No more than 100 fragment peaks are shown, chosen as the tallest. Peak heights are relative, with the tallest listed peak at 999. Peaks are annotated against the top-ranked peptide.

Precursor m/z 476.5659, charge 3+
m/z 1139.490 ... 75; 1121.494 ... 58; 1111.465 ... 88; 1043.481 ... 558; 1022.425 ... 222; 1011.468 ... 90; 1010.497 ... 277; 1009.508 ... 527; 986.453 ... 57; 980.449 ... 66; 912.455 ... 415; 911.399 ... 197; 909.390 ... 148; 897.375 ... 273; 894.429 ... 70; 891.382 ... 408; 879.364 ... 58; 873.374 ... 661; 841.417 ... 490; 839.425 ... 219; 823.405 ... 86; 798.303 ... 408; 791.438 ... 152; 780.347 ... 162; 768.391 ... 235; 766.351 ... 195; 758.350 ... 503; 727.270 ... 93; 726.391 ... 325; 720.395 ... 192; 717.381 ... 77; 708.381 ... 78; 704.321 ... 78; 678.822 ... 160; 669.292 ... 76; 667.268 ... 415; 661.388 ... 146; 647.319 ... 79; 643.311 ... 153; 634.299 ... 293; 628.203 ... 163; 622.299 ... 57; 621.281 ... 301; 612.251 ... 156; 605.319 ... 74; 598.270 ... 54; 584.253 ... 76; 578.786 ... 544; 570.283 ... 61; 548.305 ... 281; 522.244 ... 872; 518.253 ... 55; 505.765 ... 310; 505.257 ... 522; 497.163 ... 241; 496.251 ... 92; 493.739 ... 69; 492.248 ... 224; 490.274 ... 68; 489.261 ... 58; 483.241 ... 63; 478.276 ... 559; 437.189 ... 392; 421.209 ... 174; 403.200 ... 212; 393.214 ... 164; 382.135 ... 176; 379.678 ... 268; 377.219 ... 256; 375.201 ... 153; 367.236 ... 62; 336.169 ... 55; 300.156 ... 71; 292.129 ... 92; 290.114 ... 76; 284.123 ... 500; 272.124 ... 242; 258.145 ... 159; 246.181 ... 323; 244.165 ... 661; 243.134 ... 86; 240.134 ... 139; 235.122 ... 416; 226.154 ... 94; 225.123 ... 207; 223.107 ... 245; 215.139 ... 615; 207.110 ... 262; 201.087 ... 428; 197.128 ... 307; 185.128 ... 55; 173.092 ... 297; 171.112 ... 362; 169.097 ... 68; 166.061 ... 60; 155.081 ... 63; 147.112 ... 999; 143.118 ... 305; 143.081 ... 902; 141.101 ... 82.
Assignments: 147.112 (y1 +K) | 246.181 (y2 +V) | 377.219 (y3 +M) | 492.248 (y4 +D) | 758.350 (y6 +HE) | 379.678 (y6++) | 873.374 (y7 +D) | 437.189 (y7++) | 986.453 (y8 +L) | 493.739 (y8++) | 1043.481 (y9 +G) | 522.244 (y9++) | 578.786 (y10++ +L) | 643.311 (y11++ +E) | 678.822 (y12++ +A) | 143.081 (b2 +AA) | 272.124 (b3 +E) | 634.299 (y11-H2O++) | 300.156 (ELG internal) | 382.135 (DHE internal) | 497.163 (DHED internal)
Candidate sequences:
* AAELGLDHEDMVK (prob. 99%)
Error: -0.3 ppm | Bonds covered: 11 of 12 | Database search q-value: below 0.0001 | From protein: Cytidylate kinase (cmk, Q6MP09) | Protein's organism: Bdellovibrio bacteriovorus | Order not shown by the fragments: H8-E9
Further peaks fit a co-eluting peptide: IGSYPADFTPHPK (3+, m/z 477.24): 171.112 (b2) | 244.165 (y2) | 258.145 (b3) | 421.209 (b4) | 478.276 (y4) | 704.321 (b7) | 726.391 (y6) | 841.417 (y7) | 912.455 (y8) | 1009.508 (y9)

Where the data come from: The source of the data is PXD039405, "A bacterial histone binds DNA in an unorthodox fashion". Experimental condition: organism: Bdellovibrio bacteriovorus; material: cells; extract: whole cell extract; method: Q Exactive, HCD, 120 min gradient. Protease for the digest: trypsin. The fragmentation method was HCD.